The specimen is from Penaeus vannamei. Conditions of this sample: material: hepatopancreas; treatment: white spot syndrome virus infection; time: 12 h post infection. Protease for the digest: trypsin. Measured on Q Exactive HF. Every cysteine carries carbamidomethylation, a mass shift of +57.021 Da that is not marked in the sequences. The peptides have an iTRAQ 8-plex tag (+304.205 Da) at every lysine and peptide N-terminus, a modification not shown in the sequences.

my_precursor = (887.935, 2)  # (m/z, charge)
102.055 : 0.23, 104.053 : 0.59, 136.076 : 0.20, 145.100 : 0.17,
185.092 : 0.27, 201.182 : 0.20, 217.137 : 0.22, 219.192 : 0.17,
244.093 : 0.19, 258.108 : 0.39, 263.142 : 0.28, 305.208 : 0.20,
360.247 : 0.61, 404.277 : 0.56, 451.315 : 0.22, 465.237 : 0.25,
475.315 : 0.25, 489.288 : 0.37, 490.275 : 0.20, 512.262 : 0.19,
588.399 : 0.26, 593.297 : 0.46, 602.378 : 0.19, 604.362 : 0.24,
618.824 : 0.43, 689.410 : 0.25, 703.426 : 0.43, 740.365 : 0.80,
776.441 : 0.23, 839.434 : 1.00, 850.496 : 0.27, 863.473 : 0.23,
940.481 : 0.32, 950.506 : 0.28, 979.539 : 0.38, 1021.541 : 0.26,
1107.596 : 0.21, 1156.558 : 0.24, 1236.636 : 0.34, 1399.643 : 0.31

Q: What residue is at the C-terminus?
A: The residue is leucine or isoleucine (L/I).

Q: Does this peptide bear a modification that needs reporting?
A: No, none to report.

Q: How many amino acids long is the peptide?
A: Residues: 14.

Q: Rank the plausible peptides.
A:
1. CGAFVTTDGGELML (99%)

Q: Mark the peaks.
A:
263.142: y2
465.237: b1
593.297: b3
740.365: b4
839.434: b5
940.481: b6
1156.558: b8
1399.643: b11
244.093: int GGE
102.055: immonium E
104.053: immonium M

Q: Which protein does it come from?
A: Uncharacterized protein (C7M84_022161, A0A3R7MSB3), residues 65 to 78 (not unique: other genes encoding it, 1).

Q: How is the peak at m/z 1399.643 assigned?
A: What appears at m/z 1399.643 is b11, namely the first 11 residues (CGAFVTTDGGE), charge 1+.

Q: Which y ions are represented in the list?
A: y2.